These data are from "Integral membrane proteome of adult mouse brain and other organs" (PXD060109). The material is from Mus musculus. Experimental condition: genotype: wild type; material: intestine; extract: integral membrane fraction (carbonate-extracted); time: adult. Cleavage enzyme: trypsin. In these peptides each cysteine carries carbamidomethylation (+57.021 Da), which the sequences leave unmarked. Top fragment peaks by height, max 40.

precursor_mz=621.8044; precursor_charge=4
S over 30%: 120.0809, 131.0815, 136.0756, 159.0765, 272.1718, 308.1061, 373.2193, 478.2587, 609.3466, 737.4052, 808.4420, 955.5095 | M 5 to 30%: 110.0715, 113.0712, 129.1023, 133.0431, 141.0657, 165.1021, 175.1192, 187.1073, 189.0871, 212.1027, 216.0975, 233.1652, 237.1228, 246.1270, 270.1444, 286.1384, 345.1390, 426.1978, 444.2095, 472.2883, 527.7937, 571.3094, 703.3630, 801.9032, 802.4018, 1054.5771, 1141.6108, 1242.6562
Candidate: GTADVFCINTYTSVFAQHVTPR
Conf.: 99%
PTMs: only the fixed ones; Calculated mass: 2483.1903 Da; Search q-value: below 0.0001; Neutral mass: 2483.188 Da
Peaks accounted for: immonium H 110.07; immonium F 120.08; a2 131.08; immonium C(cam) 133.04; immonium Y 136.08; b2-H2O 141.07; b2 159.08; y1 175.12; int. SV 187.11; int. TS 189.09; b3-H2O 212.10; int. NT 216.10; y2 272.17; int. ADV 286.14; int. FC 308.11; b4 345.14; y3 373.22; b5-H2O 426.20; b5 444.21; y4 472.29; y8++ 478.26; y9++ 527.79; y10++ 571.31; y5 609.35; y12++ 703.36; y6 737.41; y14-H2O++ 801.90; y14-NH3++ 802.40; y7 808.44; y8 955.51; y9 1054.58; y10 1141.61; y11 1242.66